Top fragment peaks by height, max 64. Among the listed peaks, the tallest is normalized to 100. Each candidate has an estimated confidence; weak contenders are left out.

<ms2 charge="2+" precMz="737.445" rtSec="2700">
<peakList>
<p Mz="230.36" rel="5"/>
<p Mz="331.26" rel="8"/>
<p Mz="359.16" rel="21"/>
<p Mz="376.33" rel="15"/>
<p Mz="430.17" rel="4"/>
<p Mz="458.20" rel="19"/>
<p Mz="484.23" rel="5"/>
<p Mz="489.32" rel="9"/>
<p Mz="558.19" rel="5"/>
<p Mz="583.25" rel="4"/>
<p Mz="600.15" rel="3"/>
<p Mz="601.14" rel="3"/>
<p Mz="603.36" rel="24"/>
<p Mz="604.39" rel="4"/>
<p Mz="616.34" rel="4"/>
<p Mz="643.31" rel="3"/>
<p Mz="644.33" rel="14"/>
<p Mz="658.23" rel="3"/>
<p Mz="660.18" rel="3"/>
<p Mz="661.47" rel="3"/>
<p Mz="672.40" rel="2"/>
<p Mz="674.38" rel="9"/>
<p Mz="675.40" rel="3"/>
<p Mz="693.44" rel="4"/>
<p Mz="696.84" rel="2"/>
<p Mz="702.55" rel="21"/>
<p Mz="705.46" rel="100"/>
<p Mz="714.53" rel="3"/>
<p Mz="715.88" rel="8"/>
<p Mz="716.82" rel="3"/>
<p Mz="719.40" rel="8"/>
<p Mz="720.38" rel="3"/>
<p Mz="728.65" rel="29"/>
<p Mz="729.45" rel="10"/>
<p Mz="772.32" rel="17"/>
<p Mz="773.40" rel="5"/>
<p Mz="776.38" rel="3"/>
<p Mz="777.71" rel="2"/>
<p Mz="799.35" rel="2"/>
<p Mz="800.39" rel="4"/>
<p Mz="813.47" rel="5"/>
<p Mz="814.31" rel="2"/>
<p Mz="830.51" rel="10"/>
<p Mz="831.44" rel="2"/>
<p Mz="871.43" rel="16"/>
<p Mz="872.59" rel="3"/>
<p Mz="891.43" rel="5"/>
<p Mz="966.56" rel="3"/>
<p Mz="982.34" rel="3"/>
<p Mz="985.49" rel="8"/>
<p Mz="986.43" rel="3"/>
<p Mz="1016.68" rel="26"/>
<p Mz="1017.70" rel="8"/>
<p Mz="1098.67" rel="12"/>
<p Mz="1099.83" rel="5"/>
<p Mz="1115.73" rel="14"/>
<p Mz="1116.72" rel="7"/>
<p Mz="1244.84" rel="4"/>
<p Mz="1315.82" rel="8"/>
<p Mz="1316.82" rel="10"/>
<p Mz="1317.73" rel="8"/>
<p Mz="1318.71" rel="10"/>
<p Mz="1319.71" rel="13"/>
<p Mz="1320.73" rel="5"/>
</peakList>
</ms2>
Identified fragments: a1+ at 331.26, b1+ at 359.16, y1+ at 376.33, a2+ at 430.17, b2+ at 458.20, y2+ at 489.32, y3+ at 603.36, y3+ M+1 at 604.39, a3+ at 616.34, b3+ at 644.33, y4+ at 702.55, precursor-H2O++ at 728.65, b4+ at 772.32, b4+ M+1 at 773.40, y5-NH3+ at 813.47, y5-NH3+ M+1 at 814.31, y5+ at 830.51, y5+ M+1 at 831.44, b5+ at 871.43, b5+ M+1 at 872.59, b6+ at 985.49, b6+ M+1 at 986.43, y6+ at 1016.68, y6+ M+1 at 1017.70, b7+ at 1098.67, b7+ M+1 at 1099.83, y7+ at 1115.73, y7+ M+1 at 1116.72
Hits:
#1 (tmt)-EVWQVNLK(tmt) | very strong, 99%
Modifications: a TMT 6/10/11-plex tag on the N-terminus and a TMT 6/10/11-plex tag on K8
Molecular formula: C63[13C]8H114N14[15N]2O17
Explained intensity: 53%
Cleavages seen: 7 of 7
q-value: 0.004
Protein match: Insulin receptor substrate 2 (IRS2, Q9Y4H2)
Residues: 196-203
Species: Homo sapiens
Observed mass: 1472.875 Da

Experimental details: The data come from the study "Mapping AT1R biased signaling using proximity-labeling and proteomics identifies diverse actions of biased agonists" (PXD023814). Species sampled: Homo sapiens. Experimental condition: material: cells (streptavidin-enriched proximity-labeled proteins); genotype: doxycycline-inducible AT1R-APEX overexpression; extract: biotin-streptavidin enrichment; method: TMT multiplexed labeling, Orbitrap. The sample was digested using trypsin. The experiment used CID for fragmentation. The fragment scans are low resolution (about ±0.5 m/z).